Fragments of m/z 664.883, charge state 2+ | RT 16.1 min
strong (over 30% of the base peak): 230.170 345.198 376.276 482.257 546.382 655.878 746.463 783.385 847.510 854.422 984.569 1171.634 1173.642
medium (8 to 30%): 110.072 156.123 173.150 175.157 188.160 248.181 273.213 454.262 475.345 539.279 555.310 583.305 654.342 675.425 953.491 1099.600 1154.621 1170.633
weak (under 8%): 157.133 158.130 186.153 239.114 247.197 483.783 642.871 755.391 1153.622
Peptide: [+229.1629]-DHTAEAVK[+229.1629]
Probability correct: 99%
Also possible: none
Chemical formula: C52[13C]8H99N13[15N]2O18 | Matched intensity: 74% | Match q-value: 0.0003 | From protein: IQ motif containing GTPase activating protein 1 (IQGAP1, A0A669CD18) | Residues: 773-780 | Protein's organism: Oreochromis niloticus
Interpreted peaks: 110.072 -> Imm-H, 230.170 -> intact tag, 239.114 -> internal HT, 345.198 -> b1, 376.276 -> y1, 454.262 -> a2, 475.345 -> y2, 482.257 -> b2, 483.783 -> y7-H2O^2, 546.382 -> y3, 555.310 -> a3, 583.305 -> b3, 654.342 -> b4, 655.878 -> parent-H2O^2, 675.425 -> y4, 746.463 -> y5, 755.391 -> a5, 783.385 -> b5, 847.510 -> y6, 854.422 -> b6, 953.491 -> b7, 984.569 -> y7

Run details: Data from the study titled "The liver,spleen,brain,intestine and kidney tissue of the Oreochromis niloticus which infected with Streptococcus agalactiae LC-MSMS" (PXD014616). Source organism: Oreochromis niloticus niloticus. Sample details: fraction: 5. Digest: trypsin. Which instrument and fragmentation? Q Exactive and HCD.